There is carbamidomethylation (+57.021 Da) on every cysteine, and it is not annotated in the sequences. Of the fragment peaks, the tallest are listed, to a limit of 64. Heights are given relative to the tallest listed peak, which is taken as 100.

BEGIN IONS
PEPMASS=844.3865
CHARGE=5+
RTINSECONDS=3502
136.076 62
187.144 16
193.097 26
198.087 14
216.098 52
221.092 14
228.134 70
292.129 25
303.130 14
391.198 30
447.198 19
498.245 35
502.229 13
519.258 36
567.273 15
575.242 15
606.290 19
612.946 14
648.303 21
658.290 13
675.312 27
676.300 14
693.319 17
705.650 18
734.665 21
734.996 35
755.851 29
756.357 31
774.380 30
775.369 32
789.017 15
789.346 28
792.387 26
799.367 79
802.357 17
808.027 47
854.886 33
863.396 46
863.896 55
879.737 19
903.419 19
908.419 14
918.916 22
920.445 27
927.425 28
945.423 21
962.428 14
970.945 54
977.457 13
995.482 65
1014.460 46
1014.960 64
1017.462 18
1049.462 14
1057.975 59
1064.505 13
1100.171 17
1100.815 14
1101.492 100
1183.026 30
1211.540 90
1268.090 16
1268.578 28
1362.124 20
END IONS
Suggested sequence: LNYQSSVQGSSQSQSTLGYSSSSQQSSQYHPSHQAHRY at M+1
Estimated probability: 85%
Calculated monoisotopic mass: 4215.8867 Da | Matched intensity: 88% | Bond coverage: 23 of 37 | Source protein: Cyclin-dependent kinase 19 (CDK19, Q9BWU1) | Position in protein: 465-502 | Taxon: Homo sapiens | Observed mass: 4216.896 Da (M+1 peak)
Annotated peaks: 136.076 = imm. Y, 193.097 = GY-28 internal, 198.087 = QS-18 internal, 216.098 = QS internal, 221.092 = GY internal, 228.134 = b2, 292.129 = YQ internal, 303.130 = QSS internal, 391.198 = b3, 498.245 = y8^2+, 502.229 = b4-17, 519.258 = b4, 606.290 = b5, 648.303 = y10^2+, 675.312 = b6-18, 676.300 = b6-17, 693.319 = b6, 705.650 = y18^3+, 734.665 = y19^3+, 734.996 = y19^3+ 13C, 755.851 = y12^2+, 756.357 = y12^2+ 13C, 774.380 = b7-18, 775.369 = b7-17, 789.017 = y20^3+, 789.346 = y20^3+ 13C, 792.387 = b7, 799.367 = y13^2+, 808.027 = y21^3+, 854.886 = y14-17^2+, 863.396 = y14^2+, 863.896 = y14^2+ 13C, 903.419 = b8-17, 908.419 = y24^3+, 918.916 = y15-17^2+, 920.445 = b8, 927.425 = y15^2+, 962.428 = y16-17^2+, 970.945 = y16^2+, 977.457 = b9, 995.482 = y8, 1014.460 = y17^2+, 1014.960 = y17^2+ 13C, 1049.462 = y18-17^2+, 1057.975 = y18^2+, 1064.505 = b10, 1101.492 = y19^2+, 1183.026 = y20^2+, 1211.540 = y21^2+, 1268.090 = y22^2+, 1362.124 = y24^2+

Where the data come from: Sample species: Homo sapiens. Precursors were fragmented using HCD.